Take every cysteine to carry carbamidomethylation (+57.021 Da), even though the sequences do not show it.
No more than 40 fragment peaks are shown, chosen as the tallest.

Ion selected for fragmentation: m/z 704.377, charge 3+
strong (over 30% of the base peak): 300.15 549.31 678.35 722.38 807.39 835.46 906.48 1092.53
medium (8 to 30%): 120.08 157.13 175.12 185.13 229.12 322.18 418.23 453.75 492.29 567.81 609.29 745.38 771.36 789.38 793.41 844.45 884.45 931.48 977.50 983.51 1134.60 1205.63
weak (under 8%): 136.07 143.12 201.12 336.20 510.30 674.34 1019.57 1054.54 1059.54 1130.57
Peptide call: VVHSADLIALEAVDEGGIFR
Reliability: very high
Modified residues: none | Formula: C94H151N25O30 | Theoretical neutral mass: 2110.1059 Da | Explained intensity: 52% | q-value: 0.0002 | Precursor neutral mass: 2110.109 Da | Stretches of unproven order: V1-H3, S4-D6, E11-D14, G17-I18
Labelled peaks:
- y1, 175.12
- y2, 322.18
- y4, 492.29
- y5, 549.31
- y6, 678.35
- y10, 1092.53
- b3, 336.20
- b6, 609.29
- b7, 722.38
- b8, 835.46
- b8++, 418.23
- b9++, 453.75
- b10, 1019.57
- b10++, 510.30
- IA-CO internal, 157.13
- IA internal, 185.13
- DL-CO internal, 201.12
- DL internal, 229.12
- ADL internal, 300.15
- imm F, 120.08

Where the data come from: The proteins underwent trypsin digestion. Peptides were fragmented with HCD and the spectra were recorded on Orbitrap Exploris 480.